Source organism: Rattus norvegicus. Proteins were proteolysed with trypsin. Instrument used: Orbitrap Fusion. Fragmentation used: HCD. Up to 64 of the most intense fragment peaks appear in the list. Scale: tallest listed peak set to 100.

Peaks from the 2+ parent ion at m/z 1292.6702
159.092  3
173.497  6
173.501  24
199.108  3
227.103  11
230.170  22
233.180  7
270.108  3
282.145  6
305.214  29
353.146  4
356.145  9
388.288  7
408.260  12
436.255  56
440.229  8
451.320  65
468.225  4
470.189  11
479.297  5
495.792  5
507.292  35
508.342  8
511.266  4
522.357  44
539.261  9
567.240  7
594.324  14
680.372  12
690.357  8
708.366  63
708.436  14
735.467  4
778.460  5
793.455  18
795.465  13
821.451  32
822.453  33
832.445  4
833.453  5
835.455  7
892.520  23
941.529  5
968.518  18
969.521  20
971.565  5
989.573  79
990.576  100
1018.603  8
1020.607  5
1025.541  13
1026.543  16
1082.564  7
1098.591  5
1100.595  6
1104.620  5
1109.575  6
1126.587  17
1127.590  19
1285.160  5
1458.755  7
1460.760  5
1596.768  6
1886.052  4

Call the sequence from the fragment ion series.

For the precursor at m/z 1292.6702 in charge state 2+, the neutral mass is 2583.326 Da.

In the y series, reading runs from the C-terminus and begins at water plus a proton (19.018):
y1 451.320: +432.302 = K(+304.21)
y2 522.357: +71.037 = A
y3 708.436: +186.079 = W
y4 795.465: +87.029 = S
y5 892.520: +97.055 = P
y6 989.573: +97.053 = P
y? 1458.755: +469.182 = a gap, left open
Last y ion to whole peptide (MH+): 1125.58 = a gap, left open

The b series is read from the N-terminus and starts from a proton (1.007):
b1 436.255: +435.248 = M with the terminal +304.21
b2 507.292: +71.037 = A
b3 594.324: +87.032 = S
b4 708.366: +114.042 = N
b5 821.451: +113.085 = L/I
b6 968.518: +147.067 = F
b7 1025.541: +57.023 = G
b8 1126.587: +101.046 = T

Partial sequence: [+304.2071]-MASNLFGT{469.182}PPSWAK[+304.2071]. L = Leu or Ile.

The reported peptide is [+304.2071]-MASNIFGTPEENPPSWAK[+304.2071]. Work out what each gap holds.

469.182: PEEN, 469.181 by calculation
The peptide's calculated mass is 2583.329 Da.

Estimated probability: 0.99
Fragment assignments:
y1: 451.320
y2: 522.357
y3: 708.436
y4: 795.465
y5: 892.520
y6: 989.573
y10: 1458.755
b1: 436.255
b2: 507.292
b3: 594.324
b4: 708.366
b5: 821.451
b6: 968.518
b7: 1025.541
b8: 1126.587
y6-H2O: 971.565
b4-H2O: 690.357
a1: 408.260
a2: 479.297
a4: 680.372
a5: 793.455
a8: 1098.591
int TP: 199.108
int PE: 227.103
int PPS: 282.145
int PEE: 356.145
int PPSW: 468.225
int PEEN: 470.189
int PPSWA: 539.261
int PEENP: 567.240
imm W: 159.092
whole tag: 305.214
b5+i: 822.453
b6+i: 969.521
b7+i: 1026.543
b8+i: 1127.590